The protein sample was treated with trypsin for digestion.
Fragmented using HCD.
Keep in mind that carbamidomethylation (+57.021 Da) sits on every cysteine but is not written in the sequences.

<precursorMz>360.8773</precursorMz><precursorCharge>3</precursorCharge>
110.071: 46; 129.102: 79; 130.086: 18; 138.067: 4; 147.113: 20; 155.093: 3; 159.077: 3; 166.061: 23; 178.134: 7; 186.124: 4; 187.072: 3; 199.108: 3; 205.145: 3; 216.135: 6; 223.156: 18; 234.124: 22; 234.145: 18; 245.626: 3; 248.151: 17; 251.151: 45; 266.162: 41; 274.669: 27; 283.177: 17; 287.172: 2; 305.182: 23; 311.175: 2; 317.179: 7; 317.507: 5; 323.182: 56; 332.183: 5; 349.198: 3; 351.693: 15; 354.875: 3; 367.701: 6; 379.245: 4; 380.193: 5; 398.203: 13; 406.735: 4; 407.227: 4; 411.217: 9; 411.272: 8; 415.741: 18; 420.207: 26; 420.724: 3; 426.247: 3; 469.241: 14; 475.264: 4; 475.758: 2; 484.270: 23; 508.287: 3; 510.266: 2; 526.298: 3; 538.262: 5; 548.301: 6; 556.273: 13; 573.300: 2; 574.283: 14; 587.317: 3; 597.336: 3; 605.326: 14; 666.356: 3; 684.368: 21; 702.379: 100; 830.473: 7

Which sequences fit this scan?
LHKPGKDASK [firm]

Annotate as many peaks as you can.
702.379 = y7, 129.102 = y1-18, 323.182 = y9^3+, 110.071 = immonium H, 251.151 = b2, 266.162 = int. HK, 420.207 = y4, 305.182 = y3, 484.270 = y9^2+, 684.368 = y7-18, 147.113 = y1, 223.156 = a2, 234.145 = y2, 130.086 = y1-17, 415.741 = y8^2+, 283.177 = int. KPG, 351.693 = y7^2+, 469.241 = int. PGKDA, 605.326 = y6, 556.273 = int. PGKDAS, 398.203 = int. PGKD, 411.272 = int. KPGK, 830.473 = y8, 216.135 = y2-18, 548.301 = y5, 406.735 = y8-18^2+, 407.227 = y8-17^2+, 475.264 = y9-18^2+, 186.124 = int. GK, 379.245 = b3, 587.317 = y6-18, 159.077 = int. AS, 187.072 = int. DA, 354.875 = precursor-18^3+, 287.172 = y3-18, 475.758 = y9-17^2+